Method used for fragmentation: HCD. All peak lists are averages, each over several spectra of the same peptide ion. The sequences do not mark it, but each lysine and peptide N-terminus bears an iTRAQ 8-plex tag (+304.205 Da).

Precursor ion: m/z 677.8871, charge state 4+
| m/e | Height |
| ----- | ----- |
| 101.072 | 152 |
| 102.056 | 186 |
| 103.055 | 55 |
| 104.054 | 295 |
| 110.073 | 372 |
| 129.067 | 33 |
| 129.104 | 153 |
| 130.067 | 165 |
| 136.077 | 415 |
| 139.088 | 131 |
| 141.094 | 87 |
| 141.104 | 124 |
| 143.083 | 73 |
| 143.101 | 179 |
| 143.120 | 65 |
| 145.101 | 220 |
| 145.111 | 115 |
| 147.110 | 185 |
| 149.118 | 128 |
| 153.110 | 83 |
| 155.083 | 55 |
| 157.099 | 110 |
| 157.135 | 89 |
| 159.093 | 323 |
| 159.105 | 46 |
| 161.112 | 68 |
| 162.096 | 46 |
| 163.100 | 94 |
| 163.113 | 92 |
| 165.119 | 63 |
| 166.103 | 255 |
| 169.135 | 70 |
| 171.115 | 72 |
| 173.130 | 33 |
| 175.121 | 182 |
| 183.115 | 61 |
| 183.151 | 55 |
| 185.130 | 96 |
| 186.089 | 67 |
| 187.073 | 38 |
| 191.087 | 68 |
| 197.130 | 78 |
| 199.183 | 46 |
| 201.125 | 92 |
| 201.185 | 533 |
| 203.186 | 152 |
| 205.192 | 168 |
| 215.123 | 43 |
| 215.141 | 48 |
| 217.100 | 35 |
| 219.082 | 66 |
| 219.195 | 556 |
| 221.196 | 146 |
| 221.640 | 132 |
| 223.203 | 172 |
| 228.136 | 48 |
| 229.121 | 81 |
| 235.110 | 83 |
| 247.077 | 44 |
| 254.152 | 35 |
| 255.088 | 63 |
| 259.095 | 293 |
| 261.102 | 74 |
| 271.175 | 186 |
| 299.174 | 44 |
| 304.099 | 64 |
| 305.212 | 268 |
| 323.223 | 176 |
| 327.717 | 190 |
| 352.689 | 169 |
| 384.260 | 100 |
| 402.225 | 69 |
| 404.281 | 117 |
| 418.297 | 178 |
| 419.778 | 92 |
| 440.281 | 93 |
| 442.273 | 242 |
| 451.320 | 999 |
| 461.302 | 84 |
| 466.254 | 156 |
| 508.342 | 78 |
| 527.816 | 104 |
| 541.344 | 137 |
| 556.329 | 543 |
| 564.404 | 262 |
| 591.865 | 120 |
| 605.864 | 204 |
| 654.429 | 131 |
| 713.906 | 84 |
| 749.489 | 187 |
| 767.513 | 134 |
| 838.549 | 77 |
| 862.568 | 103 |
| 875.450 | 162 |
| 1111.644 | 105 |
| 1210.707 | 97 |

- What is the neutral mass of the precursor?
  The m/z less the proton mass (1.00728), all multiplied by 4, is 2707.519 Da.

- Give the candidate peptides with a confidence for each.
  HVLIATDGVFSMDGVIANLK
Reliability: very strong

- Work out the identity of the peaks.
  451.320: y1 +K
564.404: y2 +L
749.489: y4 +AN
862.568: y5 +I
442.273: b1 +H
221.640: b1^2
541.344: b2 +V
271.175: b2^2
654.429: b3 +L
327.717: b3^2
767.513: b4 +I
384.260: b4^2
838.549: b5 +A
419.778: b5^2
527.816: b7^2 +TD
1111.644: b8 +G
556.329: b8^2
1210.707: b9 +V
605.864: b9^2
461.302: b6-H2O^2
713.906: b11-H2O^2
299.174: int(IAN)
304.099: int(MDG)
104.054: imm(M)
110.073: imm(H)
305.212: tag ion